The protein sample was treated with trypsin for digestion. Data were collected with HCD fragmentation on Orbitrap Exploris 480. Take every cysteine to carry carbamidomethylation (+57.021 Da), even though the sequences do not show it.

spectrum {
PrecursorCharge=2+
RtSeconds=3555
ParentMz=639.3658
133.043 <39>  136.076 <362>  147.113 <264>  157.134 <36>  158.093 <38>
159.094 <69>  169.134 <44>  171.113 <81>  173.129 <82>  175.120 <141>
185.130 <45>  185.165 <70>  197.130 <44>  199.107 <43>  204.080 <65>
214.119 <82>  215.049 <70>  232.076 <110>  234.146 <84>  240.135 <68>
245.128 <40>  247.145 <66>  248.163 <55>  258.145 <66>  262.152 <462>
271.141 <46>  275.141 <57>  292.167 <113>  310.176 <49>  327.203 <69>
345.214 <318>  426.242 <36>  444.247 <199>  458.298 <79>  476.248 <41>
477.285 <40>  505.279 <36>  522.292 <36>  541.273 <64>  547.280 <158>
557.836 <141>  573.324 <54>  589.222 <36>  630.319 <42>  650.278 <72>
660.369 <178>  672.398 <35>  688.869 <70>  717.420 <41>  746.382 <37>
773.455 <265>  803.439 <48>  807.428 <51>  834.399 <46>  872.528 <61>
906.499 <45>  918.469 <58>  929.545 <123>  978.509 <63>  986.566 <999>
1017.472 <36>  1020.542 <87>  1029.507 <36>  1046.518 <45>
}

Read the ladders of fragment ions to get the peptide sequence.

Neutral precursor mass: 1276.717 Da, from m/z 639.3658 at charge 2+.

y ladder (C-terminus first), start = water + proton (19.018):
y1 175.120: +156.102 = R
y2 262.152: +87.032 = S
y4 476.248: +214.096 = possibly D + V (order not shown)
y5 547.280: +71.032 = A
y6 660.369: +113.089 = L/I
y7 773.455: +113.086 = L/I
y8 872.528: +99.073 = V
y9 929.545: +57.017 = G
y10 986.566: +57.021 = G
What is left from the last y ion to MH+: 291.16 = possibly K + Y (order not shown)

Starting from a proton (1.007), the b series reads from the N-terminus:
b2 292.167: +291.160 = possibly K + Y (order not shown)
b? 505.279: +213.112 = possibly G + R, or N + V (order not shown)

The steps fix [291.160]GGVLLA[214.096]SR, where a mass stands for residues that they leave open. L stands for leucine or isoleucine, which have the same mass.

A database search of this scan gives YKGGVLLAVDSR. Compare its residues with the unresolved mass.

Gap 291.160 -> YK (291.158)
Gap 214.096 -> VD (214.095)
Calculated mass 1276.714 Da; observed 1276.717 Da.

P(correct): 0.99
Matched peaks:
986.566	y10+
262.152	y2+
136.076	imm. Y
773.455	y7+
660.369	y6+
547.280	y5+
175.120	y1+
557.836	y11++
929.545	y9+
292.167	b2+
214.119	internal-GGV
171.113	internal-AV
327.203	internal-GGVL
872.528	y8+
275.141	b2-NH3+
185.130	internal-LA
476.248	y4+
245.128	y2-NH3+
477.285	a5+
158.093	y1-NH3+
157.134	internal-LA-CO
505.279	b5+
Likely also present: ACQDMVDIPTK, charge 2, m/z 639.30; its peaks: y1+ 147.113, b2+ 232.076, y2+ 248.163, y3+ 345.214, y4+ 458.298, y5+ 573.324, y6+ 672.398, y7+ 803.439, y8+ 918.469, y9+ 1046.518